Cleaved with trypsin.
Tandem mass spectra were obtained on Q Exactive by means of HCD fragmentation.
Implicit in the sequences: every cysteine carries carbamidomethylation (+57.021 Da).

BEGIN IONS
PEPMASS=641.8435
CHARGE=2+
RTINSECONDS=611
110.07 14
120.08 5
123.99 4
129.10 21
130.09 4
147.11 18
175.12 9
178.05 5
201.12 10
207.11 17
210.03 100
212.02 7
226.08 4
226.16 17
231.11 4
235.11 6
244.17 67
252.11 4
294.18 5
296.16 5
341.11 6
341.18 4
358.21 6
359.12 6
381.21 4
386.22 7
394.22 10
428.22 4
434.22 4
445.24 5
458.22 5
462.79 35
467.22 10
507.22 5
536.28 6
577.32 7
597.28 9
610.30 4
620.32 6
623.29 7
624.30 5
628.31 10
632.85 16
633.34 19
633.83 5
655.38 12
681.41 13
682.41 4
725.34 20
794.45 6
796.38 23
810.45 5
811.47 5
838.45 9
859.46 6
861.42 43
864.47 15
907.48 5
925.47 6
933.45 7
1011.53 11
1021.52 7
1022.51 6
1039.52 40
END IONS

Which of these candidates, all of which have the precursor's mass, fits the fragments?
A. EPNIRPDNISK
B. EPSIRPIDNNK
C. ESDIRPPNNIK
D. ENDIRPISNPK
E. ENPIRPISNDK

D, that is, ENDIRPISNPK. b and y ion matches: 2 for A, 2 for B, 2 for C, 12 for D and 2 for E.

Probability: 99%
Fragment assignments:
* 244.17 = y2
* 1039.52 = b9
* 462.79 = y8^2
* 129.10 = y1-H2O
* 633.34 = p-NH3^2
* 147.11 = y1
* 226.16 = y2-H2O
* 655.38 = y6
* 1011.53 = a9
* 628.31 = b5
* 201.12 = int IS
* 838.45 = b7
* 1021.52 = b9-H2O
* 577.32 = y10^2
* 341.11 = b3-H2O
* 794.45 = y7-NH3
* 925.47 = b8
* 359.12 = b3
* 1022.51 = b9-NH3
* 358.21 = y3
* 445.24 = y4
* 810.45 = a7
* 341.18 = y3-NH3
* 428.22 = y4-NH3
* 610.30 = b5-H2O
* 130.09 = y1-NH3
* 226.08 = b2-H2O